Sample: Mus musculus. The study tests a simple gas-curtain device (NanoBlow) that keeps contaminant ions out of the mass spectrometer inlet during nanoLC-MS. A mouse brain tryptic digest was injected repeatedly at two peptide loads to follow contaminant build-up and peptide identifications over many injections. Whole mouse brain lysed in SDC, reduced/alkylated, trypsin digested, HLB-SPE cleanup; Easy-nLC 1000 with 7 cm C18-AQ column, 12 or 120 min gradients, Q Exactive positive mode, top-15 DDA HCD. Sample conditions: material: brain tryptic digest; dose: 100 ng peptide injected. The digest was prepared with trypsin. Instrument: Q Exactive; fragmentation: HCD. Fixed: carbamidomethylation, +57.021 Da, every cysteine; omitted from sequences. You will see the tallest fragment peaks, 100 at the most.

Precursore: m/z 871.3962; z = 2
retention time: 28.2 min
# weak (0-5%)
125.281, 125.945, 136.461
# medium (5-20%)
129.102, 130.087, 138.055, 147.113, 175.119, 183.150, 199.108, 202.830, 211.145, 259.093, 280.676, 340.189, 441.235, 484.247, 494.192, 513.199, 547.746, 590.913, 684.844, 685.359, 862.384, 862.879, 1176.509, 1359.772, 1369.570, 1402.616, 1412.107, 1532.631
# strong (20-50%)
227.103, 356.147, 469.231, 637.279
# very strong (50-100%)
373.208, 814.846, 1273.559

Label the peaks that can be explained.
y1-H2O (129.102), y1-NH3 (130.087), y1 (147.113), a2 (183.150), internal-PE-CO (199.108), b2 (211.145), internal-PE (227.103), internal-EE (259.093), b3 (340.189), internal-PEE (356.147), y3 (373.208), a4 (441.235), b4 (469.231), y4-NH3 (484.247), y11^2 (637.279), y14^2 (814.846), parent-H2O^2 (862.384), parent-NH3^2 (862.879), y10 (1176.509), y11 (1273.559), b12 (1369.570), y12 (1402.616)

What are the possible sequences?
LPEEPSSEDEQQPEK [very high, 99%]